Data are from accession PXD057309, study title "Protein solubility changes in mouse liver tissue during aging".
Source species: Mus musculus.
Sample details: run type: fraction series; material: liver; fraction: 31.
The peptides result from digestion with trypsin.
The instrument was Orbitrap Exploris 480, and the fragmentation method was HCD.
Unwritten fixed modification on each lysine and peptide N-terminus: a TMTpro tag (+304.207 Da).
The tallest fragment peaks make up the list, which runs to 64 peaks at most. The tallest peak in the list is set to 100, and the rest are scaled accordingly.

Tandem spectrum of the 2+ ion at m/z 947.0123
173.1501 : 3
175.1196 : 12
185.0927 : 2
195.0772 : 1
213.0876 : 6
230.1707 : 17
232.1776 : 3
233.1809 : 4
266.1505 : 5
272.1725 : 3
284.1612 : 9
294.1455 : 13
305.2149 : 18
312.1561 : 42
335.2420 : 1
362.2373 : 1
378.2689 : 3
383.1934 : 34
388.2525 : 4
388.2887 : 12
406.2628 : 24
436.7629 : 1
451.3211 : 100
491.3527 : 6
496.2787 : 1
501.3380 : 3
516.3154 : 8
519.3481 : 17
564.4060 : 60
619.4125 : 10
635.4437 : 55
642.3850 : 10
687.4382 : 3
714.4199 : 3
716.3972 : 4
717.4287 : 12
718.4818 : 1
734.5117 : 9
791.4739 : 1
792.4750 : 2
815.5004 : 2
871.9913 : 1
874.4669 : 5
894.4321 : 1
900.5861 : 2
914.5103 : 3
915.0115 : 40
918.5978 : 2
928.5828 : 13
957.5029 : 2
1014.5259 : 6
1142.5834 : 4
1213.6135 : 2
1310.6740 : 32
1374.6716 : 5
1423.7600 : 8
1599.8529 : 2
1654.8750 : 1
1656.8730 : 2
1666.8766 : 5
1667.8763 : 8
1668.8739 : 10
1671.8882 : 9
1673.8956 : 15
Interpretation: TLPAQGM(ox)GTAEVLER
Probability correct: 0.90
Modified residues: oxidation on M7; Explained intensity: 29%; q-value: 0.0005; Source protein: Sphingosine-1-phosphate lyase 1 (Sgpl1, Q8R0X7); Residues: 115-129; Residues the ladder does not order: P3-A4, G6-M7, G8-T9, A10-E11, V12-E14
Assignments: 175.12 y1+, 305.21 tag ion, 378.27 a1+, 406.26 b1+, 491.35 a2+, 501.34 b2-H2O+, 516.32 y4+, 519.35 b2+, 687.44 b4+, 716.40 y6+, 815.50 b5+, 874.47 y8+, 915.01 precursor-CH4SO++, 957.50 y9-CH4SO+, 1014.53 y10-CH4SO+, 1142.58 y11-CH4SO+, 1213.61 y12-CH4SO+, 1310.67 y13-CH4SO+, 1374.67 y13+, 1423.76 y14-CH4SO+